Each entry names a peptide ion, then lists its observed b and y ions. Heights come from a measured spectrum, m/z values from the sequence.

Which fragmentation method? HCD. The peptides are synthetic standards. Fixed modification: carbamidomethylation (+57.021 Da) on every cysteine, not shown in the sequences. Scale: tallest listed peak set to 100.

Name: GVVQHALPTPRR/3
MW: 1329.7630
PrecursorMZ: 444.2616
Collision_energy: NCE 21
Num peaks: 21
157.097 13 b2
175.119 2 y1
214.640 1 y3²⁺
256.166 11 b3
261.145 1 b5²⁺
313.690 9 y5²⁺
353.206 7 b7²⁺
370.232 7 y6²⁺
384.224 2 b4
405.751 23 y7²⁺
428.273 3 y3
452.256 2 b9²⁺
474.280 75 y8²⁺
521.283 7 b5
538.310 70 y9²⁺
578.833 4 b11²⁺
587.844 100 y10²⁺
592.320 1 b6
626.373 7 y5
705.404 6 b7
739.457 3 y6

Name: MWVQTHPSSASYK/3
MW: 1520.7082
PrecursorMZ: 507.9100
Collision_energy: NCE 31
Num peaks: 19
147.113 17 y1
199.108 3 y3²⁺
310.176 5 y2
318.127 32 b2
370.185 13 y7²⁺
397.208 6 y3
417.195 4 b3
438.714 8 y8²⁺
489.238 9 y9²⁺
545.254 17 b4
553.267 16 y10²⁺
555.277 4 y5
602.801 100 y11²⁺
642.309 6 y6
695.841 40 y12²⁺
739.362 58 y7
876.421 12 y8
977.469 14 y9
1105.527 6 y10

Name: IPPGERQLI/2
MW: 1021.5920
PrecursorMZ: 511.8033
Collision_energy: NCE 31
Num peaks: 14
132.102 1 y1
211.144 10 b2
245.186 1 y2
389.714 3 b7²⁺
406.735 23 y7²⁺
446.256 1 b8²⁺
455.261 90 y8²⁺
529.346 1 y4
658.388 1 y5
715.410 8 y6
778.421 1 b7
812.462 100 y7
891.505 1 b8
909.515 6 y8